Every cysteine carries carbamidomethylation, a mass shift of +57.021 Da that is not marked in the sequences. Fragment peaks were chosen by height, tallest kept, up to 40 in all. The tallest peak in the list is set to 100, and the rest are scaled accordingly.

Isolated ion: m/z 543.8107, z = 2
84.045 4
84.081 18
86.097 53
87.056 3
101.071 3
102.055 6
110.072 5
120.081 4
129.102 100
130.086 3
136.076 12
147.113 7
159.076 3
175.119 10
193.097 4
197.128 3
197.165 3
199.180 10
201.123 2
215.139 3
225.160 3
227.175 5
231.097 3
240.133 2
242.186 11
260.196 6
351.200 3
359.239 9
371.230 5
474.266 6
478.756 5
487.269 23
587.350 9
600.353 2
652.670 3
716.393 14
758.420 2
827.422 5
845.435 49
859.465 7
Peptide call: LKEELDALR
How sure: almost certain
Modifications: none | Theoretical neutral mass: 1085.6081 Da | Explained intensity: 53% | Cleavages seen: 7 of 8 | Observed mass: 1085.607 Da
What each peak is: Imm-L/I (86.097), y7 (845.435), y8^2 (487.269), Imm-K-NH3 (84.081), y6 (716.393), b2 (242.186), y1 (175.119), y3 (359.239), y5 (587.350), y4 (474.266), Imm-E (102.055), y8-NH3^2 (478.756), y7-H2O (827.422), b3 (371.230), Imm-E-H2O (84.045), b2-NH3 (225.160)

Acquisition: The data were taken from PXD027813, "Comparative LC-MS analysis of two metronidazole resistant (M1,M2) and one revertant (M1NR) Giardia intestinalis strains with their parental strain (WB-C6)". The sample under study is from Giardia lamblia ATCC 50803. Experimental condition: material: trophozoite cells; medium: TYI-S-33; strain: WB-C6; genotype: parental, metronidazole sensitive. The enzyme used for digestion was trypsin. Fragmentation: HCD; instrument: Q Exactive Plus.